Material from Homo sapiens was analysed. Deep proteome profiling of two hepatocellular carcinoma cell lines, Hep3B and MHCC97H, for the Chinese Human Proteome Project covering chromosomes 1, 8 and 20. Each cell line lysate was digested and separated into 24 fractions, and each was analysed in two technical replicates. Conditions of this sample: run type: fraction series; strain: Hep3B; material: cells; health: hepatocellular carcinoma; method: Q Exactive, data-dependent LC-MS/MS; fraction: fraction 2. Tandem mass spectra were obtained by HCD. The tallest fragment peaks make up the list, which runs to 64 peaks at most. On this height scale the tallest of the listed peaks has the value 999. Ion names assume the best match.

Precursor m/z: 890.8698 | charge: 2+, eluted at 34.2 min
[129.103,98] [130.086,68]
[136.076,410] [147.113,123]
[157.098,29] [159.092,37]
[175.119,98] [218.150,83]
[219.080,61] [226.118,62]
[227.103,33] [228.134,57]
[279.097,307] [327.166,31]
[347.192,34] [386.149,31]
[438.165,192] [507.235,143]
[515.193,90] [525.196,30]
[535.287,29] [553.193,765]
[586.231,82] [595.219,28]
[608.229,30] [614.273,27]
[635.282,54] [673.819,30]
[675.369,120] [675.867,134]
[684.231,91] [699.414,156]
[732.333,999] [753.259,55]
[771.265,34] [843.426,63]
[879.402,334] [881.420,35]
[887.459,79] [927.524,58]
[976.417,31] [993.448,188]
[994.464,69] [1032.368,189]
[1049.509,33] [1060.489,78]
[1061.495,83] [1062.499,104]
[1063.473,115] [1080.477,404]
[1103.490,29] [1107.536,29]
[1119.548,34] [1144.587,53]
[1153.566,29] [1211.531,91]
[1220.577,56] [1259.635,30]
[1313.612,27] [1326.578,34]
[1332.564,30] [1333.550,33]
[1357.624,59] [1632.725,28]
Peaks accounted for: y1+ (147.113), y2+ (218.150), y3+ (347.192), y5+ (635.282), y6+ (732.333), y7+ (879.402), y8+ (993.448), y9+ (1080.477), y1-H2O+ (129.103), y1-NH3+ (130.086), y8-NH3+ (976.417), b3-NH3+ (438.165), b4-NH3+ (553.193), b5-NH3+ (684.231), b6-NH3+ (771.265), b8-NH3+ (1032.368), internal MS (219.080), internal PQ (226.118), internal YD (279.097), internal PQC(+57.02) (386.149), internal PQC(+57.02)E (515.193), internal PQC(+57.02)EA (586.231), immonium Y (136.076)
Proposed peptides:
1. QYYDMSNFPQC(+57.02)EAK: secure
Elemental formula: C77H109N19O26S2
Precursor error: +1.0 ppm
Matched intensity: 67%
Taxon: Homo sapiens
Neutral mass: 1779.725 Da